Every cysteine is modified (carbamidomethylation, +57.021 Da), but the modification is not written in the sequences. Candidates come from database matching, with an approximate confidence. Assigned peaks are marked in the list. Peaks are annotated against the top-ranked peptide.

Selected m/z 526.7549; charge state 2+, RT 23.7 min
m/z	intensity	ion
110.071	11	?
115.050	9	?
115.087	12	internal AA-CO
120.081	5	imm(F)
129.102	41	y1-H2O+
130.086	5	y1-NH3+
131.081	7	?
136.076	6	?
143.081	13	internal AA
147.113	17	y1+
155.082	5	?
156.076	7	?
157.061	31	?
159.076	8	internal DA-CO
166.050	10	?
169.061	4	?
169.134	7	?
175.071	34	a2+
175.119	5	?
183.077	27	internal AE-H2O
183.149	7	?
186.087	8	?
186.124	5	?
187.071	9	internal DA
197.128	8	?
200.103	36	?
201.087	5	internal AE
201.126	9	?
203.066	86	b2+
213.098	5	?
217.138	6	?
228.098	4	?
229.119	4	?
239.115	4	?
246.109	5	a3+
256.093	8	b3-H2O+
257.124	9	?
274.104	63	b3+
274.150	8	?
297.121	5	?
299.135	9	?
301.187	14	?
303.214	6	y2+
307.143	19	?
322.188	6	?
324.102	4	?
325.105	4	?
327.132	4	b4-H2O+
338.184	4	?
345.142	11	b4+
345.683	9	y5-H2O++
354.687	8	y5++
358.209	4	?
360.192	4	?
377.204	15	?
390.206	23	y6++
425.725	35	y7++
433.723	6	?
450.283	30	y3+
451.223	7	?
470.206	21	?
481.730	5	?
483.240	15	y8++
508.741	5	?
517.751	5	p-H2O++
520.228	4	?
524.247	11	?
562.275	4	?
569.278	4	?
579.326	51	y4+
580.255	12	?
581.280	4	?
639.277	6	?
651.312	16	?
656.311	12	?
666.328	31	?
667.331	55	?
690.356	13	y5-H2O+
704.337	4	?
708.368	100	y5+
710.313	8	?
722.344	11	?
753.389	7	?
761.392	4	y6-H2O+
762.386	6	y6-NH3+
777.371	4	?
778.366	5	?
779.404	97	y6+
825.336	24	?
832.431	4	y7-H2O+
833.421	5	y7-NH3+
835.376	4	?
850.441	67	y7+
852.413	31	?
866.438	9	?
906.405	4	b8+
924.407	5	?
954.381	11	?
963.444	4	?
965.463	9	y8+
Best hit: SDAAEEFRK
Reliability: 0.99
Precursor mass error: +1.7 ppm
Backbone bonds with an ion: 8 of 8
Termini: one end was not made by the enzyme
Order taken from the database: none

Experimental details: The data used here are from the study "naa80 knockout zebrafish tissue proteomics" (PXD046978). The sample is from Danio rerio. Sample details: material: gut; genotype: wild type. Cleavage enzyme: trypsin. MS/MS on Orbitrap Exploris 480, fragmentation by HCD.